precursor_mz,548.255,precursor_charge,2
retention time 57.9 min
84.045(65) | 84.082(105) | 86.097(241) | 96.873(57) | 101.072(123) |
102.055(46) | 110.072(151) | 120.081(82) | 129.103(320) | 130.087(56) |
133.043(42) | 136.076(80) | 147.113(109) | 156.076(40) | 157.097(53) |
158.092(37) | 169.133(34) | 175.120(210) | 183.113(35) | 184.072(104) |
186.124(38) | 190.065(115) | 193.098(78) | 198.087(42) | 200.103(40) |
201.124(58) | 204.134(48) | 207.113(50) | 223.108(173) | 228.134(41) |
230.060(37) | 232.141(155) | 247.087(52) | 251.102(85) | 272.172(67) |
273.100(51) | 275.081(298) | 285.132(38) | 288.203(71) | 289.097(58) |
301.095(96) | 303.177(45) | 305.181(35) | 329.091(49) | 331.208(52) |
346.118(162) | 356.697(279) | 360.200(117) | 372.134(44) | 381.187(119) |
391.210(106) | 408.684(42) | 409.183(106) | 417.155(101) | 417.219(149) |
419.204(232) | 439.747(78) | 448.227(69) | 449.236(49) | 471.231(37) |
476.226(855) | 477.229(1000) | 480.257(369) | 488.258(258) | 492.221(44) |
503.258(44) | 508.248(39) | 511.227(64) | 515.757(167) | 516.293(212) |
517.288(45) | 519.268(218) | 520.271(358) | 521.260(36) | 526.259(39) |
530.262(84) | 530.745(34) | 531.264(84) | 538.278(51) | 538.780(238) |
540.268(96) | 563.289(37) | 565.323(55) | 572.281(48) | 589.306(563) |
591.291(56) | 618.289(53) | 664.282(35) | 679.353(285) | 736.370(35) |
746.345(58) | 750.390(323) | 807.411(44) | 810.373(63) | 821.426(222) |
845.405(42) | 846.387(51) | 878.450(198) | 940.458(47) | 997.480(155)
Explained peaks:
175.120 → y1
303.177 → y2
417.219 → y3
516.293 → y4
679.353 → y5
750.390 → y6
821.426 → y7
878.450 → y8
275.081 → b2
346.118 → b3
417.155 → b4
158.092 → y1-17
190.065 → a1
247.087 → a2
200.103 → GAA internal
84.045 → imm(Q-17)
101.072 → imm(Q)
133.043 → imm(C(cam))
136.076 → imm(Y)
Candidate: (cam)-C(cam)GAAYVNQR
Certainty: highly likely
Mods: carbamidomethylation on the N-terminus and carbamidomethylation on C1
Formula: C44H70N16O15S
Theoretical neutral mass: 1094.4927 Da
Matched intensity: 23%
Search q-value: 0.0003
Order taken from the database: none

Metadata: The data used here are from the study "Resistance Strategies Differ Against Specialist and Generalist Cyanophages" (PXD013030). Experimental condition: organism: Synechococcus; treatment: cyanophage infection. For digestion, trypsin was used. MS instrument: Q Exactive | fragmentation: HCD.